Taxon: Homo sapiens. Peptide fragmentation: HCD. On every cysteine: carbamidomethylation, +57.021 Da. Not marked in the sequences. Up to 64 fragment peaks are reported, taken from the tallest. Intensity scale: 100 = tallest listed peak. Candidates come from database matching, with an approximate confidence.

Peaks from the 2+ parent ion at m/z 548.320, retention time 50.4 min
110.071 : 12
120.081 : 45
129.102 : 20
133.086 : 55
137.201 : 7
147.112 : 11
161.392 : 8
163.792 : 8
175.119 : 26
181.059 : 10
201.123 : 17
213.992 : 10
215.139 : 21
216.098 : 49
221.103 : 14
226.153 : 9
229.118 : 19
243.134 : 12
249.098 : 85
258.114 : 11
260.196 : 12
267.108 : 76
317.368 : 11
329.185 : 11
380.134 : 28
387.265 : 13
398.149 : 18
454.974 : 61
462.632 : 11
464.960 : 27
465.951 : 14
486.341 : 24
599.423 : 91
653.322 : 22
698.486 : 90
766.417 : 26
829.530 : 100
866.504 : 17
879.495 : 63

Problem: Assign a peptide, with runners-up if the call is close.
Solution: EHMVIVIVR, 99%

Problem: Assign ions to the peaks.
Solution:
- H immonium, 110.071
- y1, 175.119
- b2-H2O, 249.098
- b2, 267.108
- b3-H2O, 380.134
- y3, 387.265
- b3, 398.149
- y4, 486.341
- y5, 599.423
- y6, 698.486
- y7, 829.530

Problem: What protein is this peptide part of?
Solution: Putative RNA-binding protein 15B (RBM15B, Q8NDT2), residues 879 to 887.

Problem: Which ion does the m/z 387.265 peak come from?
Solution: The signal at m/z 387.265 is annotated y3: the last 3 residues (IVR), charge 1+.

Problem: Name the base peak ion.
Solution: You are looking at y7 at m/z 829.530, which corresponds to the last 7 residues (MVIVIVR), charge 1+.